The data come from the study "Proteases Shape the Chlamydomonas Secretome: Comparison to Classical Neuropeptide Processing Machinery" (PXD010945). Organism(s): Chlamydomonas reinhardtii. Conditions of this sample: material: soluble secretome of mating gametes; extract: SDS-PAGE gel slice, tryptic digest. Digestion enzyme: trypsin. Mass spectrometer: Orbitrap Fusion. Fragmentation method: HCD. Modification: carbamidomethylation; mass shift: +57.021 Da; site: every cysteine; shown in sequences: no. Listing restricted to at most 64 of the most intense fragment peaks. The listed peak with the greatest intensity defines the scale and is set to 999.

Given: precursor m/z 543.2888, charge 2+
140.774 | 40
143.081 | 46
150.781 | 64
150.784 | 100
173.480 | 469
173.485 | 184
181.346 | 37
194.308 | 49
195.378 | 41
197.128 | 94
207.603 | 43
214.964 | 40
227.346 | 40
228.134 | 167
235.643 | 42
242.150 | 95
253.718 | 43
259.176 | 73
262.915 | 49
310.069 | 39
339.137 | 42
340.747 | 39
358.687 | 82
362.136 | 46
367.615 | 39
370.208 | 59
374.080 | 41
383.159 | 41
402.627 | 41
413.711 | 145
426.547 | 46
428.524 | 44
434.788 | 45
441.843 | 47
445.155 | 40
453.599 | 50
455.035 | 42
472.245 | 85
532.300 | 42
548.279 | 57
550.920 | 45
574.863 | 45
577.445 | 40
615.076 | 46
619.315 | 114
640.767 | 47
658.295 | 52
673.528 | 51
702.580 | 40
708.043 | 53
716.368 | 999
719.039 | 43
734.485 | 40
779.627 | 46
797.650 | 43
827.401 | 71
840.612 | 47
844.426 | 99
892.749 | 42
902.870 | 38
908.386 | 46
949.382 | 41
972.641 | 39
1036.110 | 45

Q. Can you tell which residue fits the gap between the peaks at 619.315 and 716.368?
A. Observed difference: 97.053. Matching residue: proline (P). Residue mass: 97.053.

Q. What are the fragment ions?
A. y5 548.279; y6 619.315; y7 716.368; y7(2+) 358.687; y8 844.426; b2 143.081; b3 242.150; b4 370.208; y8-NH3 827.401; y8-H2O(2+) 413.711

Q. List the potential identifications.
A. AAVQPASANTR [0.99]

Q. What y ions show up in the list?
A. y5, y6, y7 and y8.

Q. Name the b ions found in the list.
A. b2, b3 and b4.

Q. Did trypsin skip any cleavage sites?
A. Zero missed sites.

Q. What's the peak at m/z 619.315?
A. Ion: y6. m/z: 619.315. Corresponds to the last 6 residues (ASANTR), charge 1+.